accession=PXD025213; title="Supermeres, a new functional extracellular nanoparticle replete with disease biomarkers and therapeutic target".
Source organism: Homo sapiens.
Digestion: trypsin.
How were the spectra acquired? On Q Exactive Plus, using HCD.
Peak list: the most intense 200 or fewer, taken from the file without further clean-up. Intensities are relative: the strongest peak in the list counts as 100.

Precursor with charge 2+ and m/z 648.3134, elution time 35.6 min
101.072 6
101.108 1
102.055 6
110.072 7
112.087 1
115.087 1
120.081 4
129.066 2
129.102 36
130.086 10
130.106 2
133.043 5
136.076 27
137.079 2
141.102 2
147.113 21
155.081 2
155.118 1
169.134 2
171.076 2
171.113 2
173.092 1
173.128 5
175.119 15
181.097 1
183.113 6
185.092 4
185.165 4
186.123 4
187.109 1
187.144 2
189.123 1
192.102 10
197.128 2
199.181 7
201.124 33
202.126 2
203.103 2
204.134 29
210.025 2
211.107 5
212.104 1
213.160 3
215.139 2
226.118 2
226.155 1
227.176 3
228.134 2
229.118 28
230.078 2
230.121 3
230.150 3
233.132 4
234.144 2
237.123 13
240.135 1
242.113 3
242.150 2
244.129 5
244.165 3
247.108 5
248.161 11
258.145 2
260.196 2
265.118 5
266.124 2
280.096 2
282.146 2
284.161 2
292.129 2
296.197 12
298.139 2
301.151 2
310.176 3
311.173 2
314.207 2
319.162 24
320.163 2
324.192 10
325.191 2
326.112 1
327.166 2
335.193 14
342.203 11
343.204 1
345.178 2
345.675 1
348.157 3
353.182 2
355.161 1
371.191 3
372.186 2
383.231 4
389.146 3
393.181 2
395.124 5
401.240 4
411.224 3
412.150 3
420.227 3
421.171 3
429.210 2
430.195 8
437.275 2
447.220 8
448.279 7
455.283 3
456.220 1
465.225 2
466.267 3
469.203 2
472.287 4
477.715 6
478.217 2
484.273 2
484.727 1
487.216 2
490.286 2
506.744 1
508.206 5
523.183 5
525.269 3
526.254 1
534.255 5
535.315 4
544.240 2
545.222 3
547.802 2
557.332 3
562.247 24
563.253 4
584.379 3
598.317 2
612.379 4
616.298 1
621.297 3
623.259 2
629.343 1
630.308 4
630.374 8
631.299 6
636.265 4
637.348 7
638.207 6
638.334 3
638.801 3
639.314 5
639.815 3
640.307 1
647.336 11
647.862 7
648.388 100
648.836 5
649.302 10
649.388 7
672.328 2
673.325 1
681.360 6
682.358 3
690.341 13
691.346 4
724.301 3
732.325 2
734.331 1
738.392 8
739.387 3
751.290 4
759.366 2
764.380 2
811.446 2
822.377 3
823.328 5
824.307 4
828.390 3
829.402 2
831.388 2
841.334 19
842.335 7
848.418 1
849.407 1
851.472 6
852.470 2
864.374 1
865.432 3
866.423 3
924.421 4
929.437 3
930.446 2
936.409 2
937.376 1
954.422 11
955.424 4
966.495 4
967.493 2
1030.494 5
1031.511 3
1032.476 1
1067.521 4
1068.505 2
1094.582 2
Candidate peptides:
* EVILC[+47.9847]KDQDGK [high]
Modified residues: trioxidation on C5
Molecular formula: C52H90N14O22S
Monoisotopic mass: 1294.6075 Da
Precursor mass error: +3.7 ppm
Matched intensity: 42%
Cleavages seen: 9 of 10
Protein match: Syntenin-1 (SDCBP, O00560)
Protein positions: 114-124
Species: Homo sapiens
Observed mass: 1294.612 Da
Labelled peaks:
  147.113 y1
  204.134 y2
  319.162 y3
  447.220 y4
  562.247 y5
  690.341 y6
  345.675 y6++
  841.334 y7
  421.171 y7++
  954.422 y8
  477.715 y8++
  534.255 y9++
  229.118 b2
  342.203 b3
  455.283 b4
  849.407 b7
  129.102 y1-H2O
  130.086 y1-NH3
  186.123 y2-H2O
  187.109 y2-NH3
  301.151 y3-H2O
  429.210 y4-H2O
  430.195 y4-NH3
  544.240 y5-H2O
  545.222 y5-NH3
  672.328 y6-H2O
  823.328 y7-H2O
  824.307 y7-NH3
  936.409 y8-H2O
  469.203 y8-NH3++
  211.107 b2-H2O
  324.192 b3-H2O
  437.275 b4-H2O
  831.388 b7-H2O
  102.055 a1
  201.124 a2
  314.207 a3
  185.165 internal VI-CO
  199.181 internal IL-CO
  213.160 internal VI
  227.176 internal IL
  244.129 internal KD
  280.096 internal C[+47.9847]K
  372.186 internal KDQ
  393.181 internal LC[+47.9847]K
  395.124 internal C[+47.9847]KD
  487.216 internal KDQD
  508.206 internal LC[+47.9847]KD
  523.183 internal C[+47.9847]KDQ
  101.072 Imm-Q
  101.108 Imm-K
  130.106 y1-H2O isotope
  202.126 a2 isotope
  230.121 b2 isotope
  320.163 y3 isotope
  343.204 b3 isotope
  478.217 y8++ isotope
  563.253 y5 isotope
  673.325 y6-H2O isotope
  691.346 y6 isotope
  842.335 y7 isotope
  955.424 y8 isotope